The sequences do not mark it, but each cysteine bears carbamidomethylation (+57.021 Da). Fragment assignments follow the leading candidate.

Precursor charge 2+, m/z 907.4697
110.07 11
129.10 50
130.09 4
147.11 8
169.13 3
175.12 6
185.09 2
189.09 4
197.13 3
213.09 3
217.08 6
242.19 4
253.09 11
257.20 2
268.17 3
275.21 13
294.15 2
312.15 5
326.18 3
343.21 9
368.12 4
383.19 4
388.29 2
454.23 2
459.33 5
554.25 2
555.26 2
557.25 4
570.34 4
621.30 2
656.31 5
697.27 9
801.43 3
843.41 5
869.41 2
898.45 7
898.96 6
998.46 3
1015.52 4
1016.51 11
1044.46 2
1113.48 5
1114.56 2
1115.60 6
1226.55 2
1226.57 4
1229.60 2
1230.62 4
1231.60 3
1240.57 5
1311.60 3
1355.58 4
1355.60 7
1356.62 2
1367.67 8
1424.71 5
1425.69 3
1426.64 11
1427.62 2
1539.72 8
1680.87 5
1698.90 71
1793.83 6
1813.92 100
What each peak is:
129.10  y1-H2O
130.09  y1-NH3
147.11  y1
185.09  a2
213.09  b2
257.20  y2-H2O
268.17  int(PVA)
275.21  y2
294.15  b3-H2O
312.15  b3
383.19  b4
388.29  y3
454.23  b5
459.33  y4
557.25  b11²⁺
801.43  y15²⁺
869.41  b9
898.45  parent-H2O²⁺
898.96  parent-NH3²⁺
1113.48  b11
1226.57  b12
1355.60  b13
1426.64  b14
1539.72  b15
1680.87  y16-H2O
1698.90  y16
1813.92  parent
Best match: DPVAAGSRDDEIEALKK
Reliability: high, 99%
Monoisotopic mass: 1812.9218 Da
Precursor error: +1.7 ppm
Backbone bonds with an ion: 12 of 16
Neutral mass: 1812.925 Da

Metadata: The peptides come from proteins digested with trypsin. The instrument used was Q Exactive. The peak lists were processed by MaxQuant, which moves fragments of known charge to their 1+ m/z.